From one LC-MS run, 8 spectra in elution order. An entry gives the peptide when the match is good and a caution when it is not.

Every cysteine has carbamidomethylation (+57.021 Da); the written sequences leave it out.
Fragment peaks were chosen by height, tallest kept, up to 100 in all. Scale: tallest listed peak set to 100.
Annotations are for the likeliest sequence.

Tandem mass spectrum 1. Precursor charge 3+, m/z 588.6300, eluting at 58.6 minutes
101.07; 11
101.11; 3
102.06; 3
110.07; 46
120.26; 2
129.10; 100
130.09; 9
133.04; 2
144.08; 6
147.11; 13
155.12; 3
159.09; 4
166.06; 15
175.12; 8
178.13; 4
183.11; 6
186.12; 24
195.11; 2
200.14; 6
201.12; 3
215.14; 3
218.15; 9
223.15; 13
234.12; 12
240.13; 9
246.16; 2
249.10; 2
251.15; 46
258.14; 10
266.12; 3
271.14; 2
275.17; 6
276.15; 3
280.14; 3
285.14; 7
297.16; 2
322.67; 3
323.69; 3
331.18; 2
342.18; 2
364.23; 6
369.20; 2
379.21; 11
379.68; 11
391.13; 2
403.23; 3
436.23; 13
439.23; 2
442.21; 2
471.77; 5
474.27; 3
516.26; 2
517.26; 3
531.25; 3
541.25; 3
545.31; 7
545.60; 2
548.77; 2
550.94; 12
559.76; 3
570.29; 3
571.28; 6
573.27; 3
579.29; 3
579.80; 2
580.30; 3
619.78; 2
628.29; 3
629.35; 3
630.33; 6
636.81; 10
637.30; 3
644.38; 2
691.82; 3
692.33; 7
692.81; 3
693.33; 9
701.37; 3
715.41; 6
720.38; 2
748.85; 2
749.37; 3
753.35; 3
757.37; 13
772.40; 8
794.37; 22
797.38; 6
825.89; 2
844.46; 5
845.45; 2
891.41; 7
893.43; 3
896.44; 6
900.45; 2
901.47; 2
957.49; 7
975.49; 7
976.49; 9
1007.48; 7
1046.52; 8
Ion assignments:
y1	147.11
y2	276.15
y5	693.33
y6	794.37
y7	893.43
y8	1007.48
y10++	636.81
y12++	757.37
y13++	825.89
y13+++	550.94
b2	251.15
b3	364.23
b5	629.35
b6++	379.21
b7++	436.23
y1-H2O	129.10
y1-NH3	130.09
y2-H2O	258.14
y4-NH3	516.26
y9-NH3++	559.76
y10-NH3++	628.29
y11-H2O++	691.82
y11-NH3++	692.33
y12-NH3++	748.85
a2	223.15
internal QNV	342.18
internal TCE	391.13
immonium Q	101.07
immonium K	101.11
immonium E	102.06
immonium H	110.07
immonium C(cam)	133.04
Peptide: LHLQHQNVTCEKEK
Match probability: 0.90
Other contenders: none close
PTMs: only the fixed ones | Formula: C74H122N24O24S | Monoisotopic mass: 1762.8785 Da | Precursor mass error: -5.8 ppm | Explained intensity: 55% | Protein's organism: Homo sapiens | Neutral mass: 1762.868 Da

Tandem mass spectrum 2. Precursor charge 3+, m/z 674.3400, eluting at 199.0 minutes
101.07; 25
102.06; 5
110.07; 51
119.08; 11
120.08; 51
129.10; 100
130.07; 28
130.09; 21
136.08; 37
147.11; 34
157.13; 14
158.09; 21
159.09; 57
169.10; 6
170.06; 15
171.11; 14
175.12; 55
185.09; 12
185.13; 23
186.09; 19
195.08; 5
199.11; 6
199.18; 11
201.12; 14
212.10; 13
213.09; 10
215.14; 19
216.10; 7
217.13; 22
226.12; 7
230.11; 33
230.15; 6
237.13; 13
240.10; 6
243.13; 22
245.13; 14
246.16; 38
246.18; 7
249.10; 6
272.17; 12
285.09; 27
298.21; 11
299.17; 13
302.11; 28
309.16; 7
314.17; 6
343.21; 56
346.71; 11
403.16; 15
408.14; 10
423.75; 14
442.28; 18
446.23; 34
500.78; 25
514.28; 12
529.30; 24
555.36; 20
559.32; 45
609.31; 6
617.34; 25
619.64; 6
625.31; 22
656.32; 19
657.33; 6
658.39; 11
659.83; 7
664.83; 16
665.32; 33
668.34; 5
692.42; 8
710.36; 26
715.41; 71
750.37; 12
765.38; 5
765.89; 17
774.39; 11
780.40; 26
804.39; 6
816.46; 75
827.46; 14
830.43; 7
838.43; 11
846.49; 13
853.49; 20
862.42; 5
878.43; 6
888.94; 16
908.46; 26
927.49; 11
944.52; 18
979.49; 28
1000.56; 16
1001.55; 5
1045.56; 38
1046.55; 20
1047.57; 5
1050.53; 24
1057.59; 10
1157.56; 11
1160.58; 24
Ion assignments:
y1	175.12
y2	246.16
y3	343.21
y4	442.28
y5	555.36
y6	692.42
y6++	346.71
y8	846.49
y8++	423.75
y10	1000.56
y10++	500.78
y11	1057.59
y11++	529.30
y12++	609.31
y13++	659.83
y14++	710.36
y15++	774.39
y16++	838.43
y17++	888.94
y18+++	625.31
b2	245.13
b7	804.39
y1-NH3	158.09
y15-H2O++	765.38
y15-NH3++	765.89
a2	217.13
precursor-H2O+++	668.34
internal GPG	212.10
internal GPGP	309.16
immonium Q	101.07
immonium H	110.07
immonium F	120.08
Peptide: FPTQQTTCGPGPGHLVPAR
Match probability: 0.99
Other contenders: none close
PTMs: only the fixed ones | Formula: C88H137N27O26S | Monoisotopic mass: 2019.9949 Da | Precursor mass error: +1.6 ppm | Explained intensity: 32% | Protein's organism: Homo sapiens | Neutral mass: 2019.998 Da
Probable second peptide in the scan: WDTQTGVIAEAR [z=2] - b2 302.11, b3 403.16, y4 446.23, y5 559.32, y6 658.39, y7 715.41, y8 816.46, y9 944.52, y10 1045.56

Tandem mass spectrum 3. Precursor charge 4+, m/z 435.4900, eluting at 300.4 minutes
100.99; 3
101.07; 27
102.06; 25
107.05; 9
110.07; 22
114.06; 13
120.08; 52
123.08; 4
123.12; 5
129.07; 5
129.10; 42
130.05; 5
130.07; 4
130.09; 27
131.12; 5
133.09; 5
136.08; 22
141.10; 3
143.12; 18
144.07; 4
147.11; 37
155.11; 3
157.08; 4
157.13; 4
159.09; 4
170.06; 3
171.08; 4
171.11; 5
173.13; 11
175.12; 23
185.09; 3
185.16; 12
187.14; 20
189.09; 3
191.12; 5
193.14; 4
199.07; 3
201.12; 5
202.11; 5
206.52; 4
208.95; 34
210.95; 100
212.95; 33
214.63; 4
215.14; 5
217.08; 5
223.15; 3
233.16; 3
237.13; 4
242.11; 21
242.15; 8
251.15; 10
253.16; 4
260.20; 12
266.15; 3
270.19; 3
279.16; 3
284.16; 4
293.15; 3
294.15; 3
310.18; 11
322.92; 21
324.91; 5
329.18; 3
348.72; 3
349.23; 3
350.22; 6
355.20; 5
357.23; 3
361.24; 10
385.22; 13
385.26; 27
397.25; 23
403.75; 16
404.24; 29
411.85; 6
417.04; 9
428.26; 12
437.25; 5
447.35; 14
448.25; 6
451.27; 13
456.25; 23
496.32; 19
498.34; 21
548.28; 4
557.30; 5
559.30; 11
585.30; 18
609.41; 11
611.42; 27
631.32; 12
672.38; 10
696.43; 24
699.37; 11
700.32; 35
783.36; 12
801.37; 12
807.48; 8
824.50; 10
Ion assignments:
y1	147.11
y2	260.20
y3	397.25
y4	496.32
y5	609.41
y6	696.43
y6++	348.72
y7	824.50
b2	270.19
b3	385.22
b4	456.25
b5	585.30
b5++	293.15
b6	700.32
b7	801.37
y1-H2O	129.10
y1-NH3	130.09
y7-NH3	807.48
y7-H2O++	403.75
y7-NH3++	404.24
b2-NH3	253.16
b7-H2O	783.36
a4	428.26
a5	557.30
internal LQS	329.18
internal LVH	350.22
internal SLVH	437.25
immonium Q	101.07
immonium E	102.06
immonium H	110.07
y6++ 13C	349.23
Peptide: LRDAEDTLQSLVHIK isolated at M+1
Match probability: 0.65
Other contenders: LRDAEDTLQ[+0.9840]SLVHIK - 0.20
Either deamidation, or the instrument picked a heavier isotope.
Protein's organism: Homo sapiens | Neutral mass: 1737.931 Da (M+1 peak)

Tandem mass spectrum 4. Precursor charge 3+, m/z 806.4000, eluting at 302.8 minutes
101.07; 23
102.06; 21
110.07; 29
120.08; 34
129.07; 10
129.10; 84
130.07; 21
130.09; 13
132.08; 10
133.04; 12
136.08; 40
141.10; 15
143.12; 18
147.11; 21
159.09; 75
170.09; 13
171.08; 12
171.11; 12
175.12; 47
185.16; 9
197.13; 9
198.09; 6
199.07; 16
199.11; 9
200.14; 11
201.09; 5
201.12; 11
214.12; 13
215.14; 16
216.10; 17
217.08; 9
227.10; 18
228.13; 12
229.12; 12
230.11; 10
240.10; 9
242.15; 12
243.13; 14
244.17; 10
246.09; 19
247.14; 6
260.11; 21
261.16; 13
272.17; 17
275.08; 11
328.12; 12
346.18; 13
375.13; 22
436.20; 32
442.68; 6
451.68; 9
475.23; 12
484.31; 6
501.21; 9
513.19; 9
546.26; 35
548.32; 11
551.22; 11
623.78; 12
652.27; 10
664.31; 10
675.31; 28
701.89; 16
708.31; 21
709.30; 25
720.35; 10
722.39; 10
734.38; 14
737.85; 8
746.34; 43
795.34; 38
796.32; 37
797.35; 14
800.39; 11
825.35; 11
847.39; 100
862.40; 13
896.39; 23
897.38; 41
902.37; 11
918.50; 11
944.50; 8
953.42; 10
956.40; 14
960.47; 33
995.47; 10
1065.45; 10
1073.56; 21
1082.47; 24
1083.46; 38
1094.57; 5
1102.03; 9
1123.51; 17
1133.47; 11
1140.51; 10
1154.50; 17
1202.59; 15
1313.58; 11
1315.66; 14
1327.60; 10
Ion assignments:
y1	175.12
y3	346.18
y4	475.23
y5	546.26
y6	675.31
y7	746.34
y8	847.39
y9	960.47
y10	1073.56
y11	1202.59
y13++	722.39
b2	216.10
b2-H2O	198.09
b2-NH3	199.07
b3-NH3	328.12
b5-H2O	513.19
b9-H2O	956.40
b12-NH3	1327.60
b12-NH3++	664.31
b13-H2O++	720.35
a1	101.07
precursor-H2O+++	800.39
internal LKLE	484.31
immonium E	102.06
Peptide: QSEADNN[+0.9840]TLKLELITAEAEGNR
Match probability: 0.55
Other contenders: QSEADN[+0.9840]NTLKLELITAEAEGNR - 0.40
The doubt is over which residue is modified.
Protein's organism: Homo sapiens | Neutral mass: 2416.178 Da

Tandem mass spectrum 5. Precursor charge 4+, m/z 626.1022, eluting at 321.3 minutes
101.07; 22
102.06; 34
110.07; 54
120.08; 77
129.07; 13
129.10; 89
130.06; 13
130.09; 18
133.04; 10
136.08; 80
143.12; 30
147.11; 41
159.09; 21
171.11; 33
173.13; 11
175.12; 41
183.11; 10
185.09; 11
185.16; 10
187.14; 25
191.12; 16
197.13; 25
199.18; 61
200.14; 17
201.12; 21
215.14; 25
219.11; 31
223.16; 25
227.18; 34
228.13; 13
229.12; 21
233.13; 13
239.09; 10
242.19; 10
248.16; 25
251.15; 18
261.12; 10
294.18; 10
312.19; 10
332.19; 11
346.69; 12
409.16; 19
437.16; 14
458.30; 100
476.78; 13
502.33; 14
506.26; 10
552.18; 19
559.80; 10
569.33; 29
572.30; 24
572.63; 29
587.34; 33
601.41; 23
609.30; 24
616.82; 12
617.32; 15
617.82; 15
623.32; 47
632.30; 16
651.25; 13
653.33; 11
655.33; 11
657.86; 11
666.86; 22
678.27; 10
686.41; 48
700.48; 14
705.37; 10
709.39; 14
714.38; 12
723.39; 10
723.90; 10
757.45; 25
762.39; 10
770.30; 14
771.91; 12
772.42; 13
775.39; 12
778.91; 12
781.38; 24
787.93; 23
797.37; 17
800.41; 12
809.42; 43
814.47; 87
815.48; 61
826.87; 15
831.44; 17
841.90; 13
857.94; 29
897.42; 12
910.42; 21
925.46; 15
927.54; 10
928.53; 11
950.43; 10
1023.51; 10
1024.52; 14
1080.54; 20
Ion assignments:
y1	147.11
y2	248.16
y4	458.30
y5	587.34
y6	686.41
y7	757.45
y8	814.47
y9	927.54
y17++	928.53
b2	219.11
b3	332.19
b7	775.39
b10++	559.80
b12++	666.86
b13++	723.39
b14++	787.93
b20+++	714.38
y1-H2O	129.10
y1-NH3	130.09
y5-H2O	569.33
b12-H2O++	657.86
b14-H2O++	778.91
a2	191.12
internal GAV	228.13
internal PLT-H2O	294.18
internal PLT	312.19
immonium E	102.06
immonium F	120.08
b13++ 13C	723.90
Peptide: FALKGEENKTTLLELGAVEPLTK
Match probability: 0.99
Other contenders: none close
PTMs: none | Formula: C113H189N27O36 | Monoisotopic mass: 2500.3789 Da | Precursor mass error: +0.3 ppm | Explained intensity: 37% | Protein's organism: Homo sapiens | Neutral mass: 2500.380 Da

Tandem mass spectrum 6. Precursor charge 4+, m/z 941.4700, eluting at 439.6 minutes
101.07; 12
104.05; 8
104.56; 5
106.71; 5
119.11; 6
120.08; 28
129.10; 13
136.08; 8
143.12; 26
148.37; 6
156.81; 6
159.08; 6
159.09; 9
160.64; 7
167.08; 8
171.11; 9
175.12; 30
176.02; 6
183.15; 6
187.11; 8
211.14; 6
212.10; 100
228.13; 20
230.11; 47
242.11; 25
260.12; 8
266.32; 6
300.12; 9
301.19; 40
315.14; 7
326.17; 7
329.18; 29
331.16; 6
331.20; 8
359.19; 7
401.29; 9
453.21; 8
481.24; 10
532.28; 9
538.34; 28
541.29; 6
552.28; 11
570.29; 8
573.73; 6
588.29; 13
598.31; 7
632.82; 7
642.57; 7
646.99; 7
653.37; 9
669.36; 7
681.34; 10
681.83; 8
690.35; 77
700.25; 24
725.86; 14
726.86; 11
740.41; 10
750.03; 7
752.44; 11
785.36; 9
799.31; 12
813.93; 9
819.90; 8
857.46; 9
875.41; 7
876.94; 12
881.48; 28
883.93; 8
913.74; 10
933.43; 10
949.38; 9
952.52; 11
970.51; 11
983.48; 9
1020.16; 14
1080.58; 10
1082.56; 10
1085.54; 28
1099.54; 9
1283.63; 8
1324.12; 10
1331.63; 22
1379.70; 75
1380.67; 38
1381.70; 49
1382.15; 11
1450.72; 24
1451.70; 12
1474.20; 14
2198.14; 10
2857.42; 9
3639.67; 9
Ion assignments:
y1	175.12
y3	401.29
y4	538.34
y5	653.37
y6	752.44
y7	881.48
y8	952.52
y9	1080.58
y10++	598.31
y12	1379.70
y12++	690.35
y13	1450.72
y13++	725.86
y15++	819.90
y16++	883.93
y26++	1474.20
b2	159.08
b3	230.11
b4	329.18
b7	588.29
y9-NH3++	532.28
y11-H2O++	632.82
y12-H2O++	681.34
y12-NH3++	681.83
y16-NH3++	875.41
b3-H2O	212.10
b7-H2O	570.29
b8-H2O	669.36
b13-H2O	1283.63
a4	301.19
internal AV-CO	143.12
internal AV	171.11
internal VS	187.11
internal VQ	228.13
internal STA-H2O	242.11
internal STA	260.12
internal PSD	300.12
internal QW	315.14
internal AVST	359.19
immonium Q	101.07
immonium M	104.05
immonium W	159.09
Peptide: ASAVSTAVQWVNSTITHELQGMAPSDQAEVDHLLR isolated at M+1
Match probability: 0.90
Other contenders: none close
PTMs: none | Formula: C161H257N47O55S | Monoisotopic mass: 3760.8479 Da | Explained intensity: 58% | Protein's organism: Homo sapiens | Neutral mass: 3761.851 Da (M+1 peak)

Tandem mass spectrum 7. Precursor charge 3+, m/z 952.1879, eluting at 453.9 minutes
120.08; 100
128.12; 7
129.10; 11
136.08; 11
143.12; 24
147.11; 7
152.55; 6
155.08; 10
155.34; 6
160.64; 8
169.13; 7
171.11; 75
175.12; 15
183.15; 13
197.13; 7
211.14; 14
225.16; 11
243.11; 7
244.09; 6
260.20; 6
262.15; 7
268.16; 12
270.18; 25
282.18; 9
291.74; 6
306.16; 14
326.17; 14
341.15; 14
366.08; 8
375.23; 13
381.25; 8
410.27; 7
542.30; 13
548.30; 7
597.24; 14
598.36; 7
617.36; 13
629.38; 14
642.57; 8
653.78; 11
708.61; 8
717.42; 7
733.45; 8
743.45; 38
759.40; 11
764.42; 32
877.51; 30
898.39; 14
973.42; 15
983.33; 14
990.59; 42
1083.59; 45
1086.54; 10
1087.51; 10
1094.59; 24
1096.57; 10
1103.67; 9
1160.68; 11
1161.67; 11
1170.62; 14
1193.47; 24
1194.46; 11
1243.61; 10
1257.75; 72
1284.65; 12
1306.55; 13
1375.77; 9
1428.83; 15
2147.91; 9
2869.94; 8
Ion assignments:
y1	175.12
y2	262.15
y3	375.23
y5	617.36
y6	764.42
y7	877.51
y8	990.59
y9	1103.67
y10	1160.68
y11	1257.75
y11++	629.38
y13	1428.83
b2	171.11
b3	270.18
y23-NH3++	1284.65
a2	143.12
internal PG	155.08
internal VP-CO	169.13
internal VP	197.13
internal PGI	268.16
internal VPE	326.17
internal PGIL	381.25
immonium F	120.08
Peptide: AVVPEKETCLDLAGNPGILLFEILSR
Match probability: 0.99
Other contenders: none close
PTMs: only the fixed ones | Formula: C128H212N32O39S | Monoisotopic mass: 2853.5310 Da | Precursor mass error: +3.8 ppm | Explained intensity: 50% | Protein's organism: Homo sapiens | Neutral mass: 2853.542 Da

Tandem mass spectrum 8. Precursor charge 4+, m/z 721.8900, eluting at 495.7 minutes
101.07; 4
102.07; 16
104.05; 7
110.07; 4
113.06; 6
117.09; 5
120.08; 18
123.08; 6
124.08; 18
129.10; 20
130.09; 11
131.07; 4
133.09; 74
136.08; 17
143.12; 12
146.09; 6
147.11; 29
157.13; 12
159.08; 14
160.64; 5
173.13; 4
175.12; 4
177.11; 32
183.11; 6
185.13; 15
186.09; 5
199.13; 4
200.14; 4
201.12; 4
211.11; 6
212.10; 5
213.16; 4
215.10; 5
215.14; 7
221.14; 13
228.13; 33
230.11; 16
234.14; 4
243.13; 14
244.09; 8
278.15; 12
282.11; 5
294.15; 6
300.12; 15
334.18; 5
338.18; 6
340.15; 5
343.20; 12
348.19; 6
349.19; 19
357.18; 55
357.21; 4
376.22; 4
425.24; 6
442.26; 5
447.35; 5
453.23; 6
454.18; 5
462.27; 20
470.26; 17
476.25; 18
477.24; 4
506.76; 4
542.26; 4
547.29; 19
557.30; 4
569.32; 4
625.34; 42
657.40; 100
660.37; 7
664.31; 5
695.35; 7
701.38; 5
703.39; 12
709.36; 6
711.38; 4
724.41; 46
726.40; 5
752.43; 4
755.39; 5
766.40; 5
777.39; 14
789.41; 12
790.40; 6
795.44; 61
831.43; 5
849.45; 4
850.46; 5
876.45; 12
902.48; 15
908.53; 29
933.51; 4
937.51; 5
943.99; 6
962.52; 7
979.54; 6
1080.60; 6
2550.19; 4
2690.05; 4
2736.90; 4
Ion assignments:
y1	147.11
y2	278.15
y3	349.19
y4	462.27
y5	625.34
y6	724.41
y7	795.44
y8	908.53
y10	1080.60
b2	228.13
b3	357.18
b4	470.26
b5	569.32
b7	755.39
y1-H2O	129.10
y1-NH3	130.09
y9-NH3	962.52
b2-NH3	211.11
b3-NH3	340.15
b4-NH3	453.23
b18-H2O++	943.99
a2	200.14
a4	442.26
internal AVY	334.18
internal ISH	338.18
internal YIA	348.19
internal TALA	357.21
internal VYI	376.22
immonium Q	101.07
immonium M	104.05
immonium H	110.07
immonium Y	136.08
Peptide: LNEIVDAANAVISHIDQTALAVYIAMK isolated at M+1
Match probability: 0.70
Other contenders: LNEIVDAANAVISHIDQ[+0.9840]TALAVYIAMK - 0.20
Either deamidation, or the instrument picked a heavier isotope.
Protein's organism: Homo sapiens | Neutral mass: 2883.531 Da (M+1 peak)

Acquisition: The biological source of the sample is Homo sapiens. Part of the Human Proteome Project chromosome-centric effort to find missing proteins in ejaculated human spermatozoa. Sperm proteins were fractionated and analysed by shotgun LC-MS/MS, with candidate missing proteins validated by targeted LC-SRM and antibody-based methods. Conditions of this sample: material: ejaculated spermatozoa. The protein sample was treated with trypsin for digestion. Fragmented using HCD.